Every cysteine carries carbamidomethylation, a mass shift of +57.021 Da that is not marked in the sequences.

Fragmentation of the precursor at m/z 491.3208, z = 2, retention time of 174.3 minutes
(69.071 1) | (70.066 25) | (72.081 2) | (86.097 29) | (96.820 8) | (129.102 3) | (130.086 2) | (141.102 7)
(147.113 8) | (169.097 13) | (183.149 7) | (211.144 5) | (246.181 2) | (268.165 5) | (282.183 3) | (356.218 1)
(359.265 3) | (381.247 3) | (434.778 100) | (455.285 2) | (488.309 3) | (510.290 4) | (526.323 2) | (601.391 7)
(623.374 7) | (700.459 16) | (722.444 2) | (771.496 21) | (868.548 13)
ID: IPAVLELVK (confidence 99%)
Chemical formula: C47H84N10O12
Error: +0.0 ppm
Matched intensity: 96%
Backbone bonds with an ion: 8 of 8
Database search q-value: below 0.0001
Identified fragments:
147.11 → y_1
246.18 → y_2
359.27 → y_3
488.31 → y_4
601.39 → y_5
700.46 → y_6
771.50 → y_7
868.55 → y_8
434.78 → y_8 2+
211.14 → b_2
282.18 → b_3
381.25 → b_4
623.37 → b_6
129.10 → y_1-H2O
130.09 → y_1-NH3
183.15 → a_2
141.10 → int(PA-CO)
169.10 → int(PA)
268.17 → int(PAV)
356.22 → int(LEL)
455.29 → int(VLEL)
510.29 → int(PAVLE)
70.07 → immonium P
72.08 → immonium V
86.10 → immonium L/I

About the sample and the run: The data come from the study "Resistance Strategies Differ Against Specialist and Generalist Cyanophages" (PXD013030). Sample conditions: organism: Synechococcus; treatment: uninfected. The protein sample was treated with trypsin for digestion. Fragmentation was carried out by HCD, with Q Exactive as the instrument.